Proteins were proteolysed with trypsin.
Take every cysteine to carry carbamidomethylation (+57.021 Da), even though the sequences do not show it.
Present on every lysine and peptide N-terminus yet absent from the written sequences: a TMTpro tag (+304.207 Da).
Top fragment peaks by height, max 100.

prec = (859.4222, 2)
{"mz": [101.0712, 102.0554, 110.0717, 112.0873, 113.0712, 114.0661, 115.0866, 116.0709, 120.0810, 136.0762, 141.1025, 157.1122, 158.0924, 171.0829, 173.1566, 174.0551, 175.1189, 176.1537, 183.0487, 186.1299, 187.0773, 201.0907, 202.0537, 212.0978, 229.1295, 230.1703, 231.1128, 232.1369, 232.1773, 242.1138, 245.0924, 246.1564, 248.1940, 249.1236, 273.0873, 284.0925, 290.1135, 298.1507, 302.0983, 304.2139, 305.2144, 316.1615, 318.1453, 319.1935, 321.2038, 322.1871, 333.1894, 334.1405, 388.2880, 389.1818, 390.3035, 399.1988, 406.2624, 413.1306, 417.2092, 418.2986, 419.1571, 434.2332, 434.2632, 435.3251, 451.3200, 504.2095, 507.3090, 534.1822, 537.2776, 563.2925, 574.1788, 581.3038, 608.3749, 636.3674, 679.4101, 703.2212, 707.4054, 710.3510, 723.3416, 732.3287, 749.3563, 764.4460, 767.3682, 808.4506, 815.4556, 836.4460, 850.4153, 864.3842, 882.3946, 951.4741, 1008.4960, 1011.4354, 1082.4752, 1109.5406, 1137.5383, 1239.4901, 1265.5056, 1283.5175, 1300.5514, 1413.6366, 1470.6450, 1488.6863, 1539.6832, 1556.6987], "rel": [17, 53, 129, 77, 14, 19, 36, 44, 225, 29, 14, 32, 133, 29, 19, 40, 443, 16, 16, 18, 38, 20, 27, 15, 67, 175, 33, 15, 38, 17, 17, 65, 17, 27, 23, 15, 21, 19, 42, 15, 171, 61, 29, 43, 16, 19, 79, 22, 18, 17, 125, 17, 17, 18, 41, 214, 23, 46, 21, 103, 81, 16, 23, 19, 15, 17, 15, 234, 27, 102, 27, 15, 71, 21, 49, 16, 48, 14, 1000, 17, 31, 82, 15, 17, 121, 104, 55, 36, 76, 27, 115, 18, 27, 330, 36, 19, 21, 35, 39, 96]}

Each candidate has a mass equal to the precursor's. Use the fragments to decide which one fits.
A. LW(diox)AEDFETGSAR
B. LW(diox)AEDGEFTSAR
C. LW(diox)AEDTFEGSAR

Answer B: LW(diox)AEDGEFTSAR. The b and y ions that match come to 13 for A, 18 for B and 13 for C.

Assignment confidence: highly likely, 90%
Peak labels: Imm-E (102.0554), Imm-R-NH3 (112.0873), Imm-F (120.0810), y1-NH3 (158.0924), y1 (175.1189), y2-NH3 (229.1295), int FT-H2O (231.1128), y2 (246.1564), int FT (249.1236), int W(diox)A (290.1135), int EDG (302.0983), intact tag (305.2144), y3-NH3 (316.1615), y3 (333.1894), int GEF (334.1405), a1 (390.3035), y4-NH3 (417.2092), b1 (418.2986), int W(diox)AE (419.1571), y4 (434.2332), int W(diox)AED (534.1822), y5-H2O (563.2925), y5 (581.3038), a2 (608.3749), b2 (636.3674), a3 (679.4101), b3 (707.4054), y6 (710.3510), y7-H2O (749.3563), y7 (767.3682), a4 (808.4506), b4 (836.4460), p-H2O^2+ (850.4153), y8-H2O (864.3842), y8 (882.3946), b5 (951.4741), b6 (1008.4960), y9 (1011.4354), y10 (1082.4752), a7 (1109.5406), b7 (1137.5383), y11-NH3 (1283.5175), y11 (1300.5514)